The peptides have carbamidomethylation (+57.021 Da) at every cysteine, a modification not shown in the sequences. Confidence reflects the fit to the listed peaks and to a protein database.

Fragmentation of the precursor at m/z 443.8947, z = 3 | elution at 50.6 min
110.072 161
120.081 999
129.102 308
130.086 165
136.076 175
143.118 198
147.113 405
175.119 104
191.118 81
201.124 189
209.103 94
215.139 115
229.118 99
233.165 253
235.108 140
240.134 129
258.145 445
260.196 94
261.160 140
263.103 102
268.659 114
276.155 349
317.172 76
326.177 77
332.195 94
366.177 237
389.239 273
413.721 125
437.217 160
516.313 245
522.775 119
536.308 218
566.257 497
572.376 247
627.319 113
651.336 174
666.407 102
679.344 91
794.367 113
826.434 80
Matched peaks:
147.113,y1
276.155,y2
389.239,y3
536.308,y4
268.659,y4(2+)
651.336,y5
229.118,b2
366.177,b3
437.217,b4
566.257,b5
679.344,b6
794.367,b7
129.102,y1-H2O
130.086,y1-NH3
258.145,y2-H2O
201.124,a2
209.103,int(HA)
233.165,int(FI-CO)
235.108,int(DF-CO)
261.160,int(FI)
263.103,int(DF)
110.072,H immonium
120.081,F immonium
Candidate: DLHAELDFIEK
Estimated probability: 0.99
Elemental formula: C60H92N14O20 | Share of listed intensity explained: 72% | Cleavages seen: 9 of 10 | Protein: Protein farnesyltransferase/geranylgeranyltransferase type-1 subunit alpha (PSYICH_LOCUS13924, A0A9P0GL21) | Measured neutral mass: 1328.662 Da

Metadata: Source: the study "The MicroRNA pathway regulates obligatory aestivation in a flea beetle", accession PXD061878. Derived from Psylliodes chrysocephalus. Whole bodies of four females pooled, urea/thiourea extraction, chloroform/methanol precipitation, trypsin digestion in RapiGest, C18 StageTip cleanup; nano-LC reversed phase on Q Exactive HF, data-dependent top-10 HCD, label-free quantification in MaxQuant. Conditions of this sample: material: whole body, adult females (pool of 4). Protein digestion was performed with trypsin. Fragmentation used: HCD.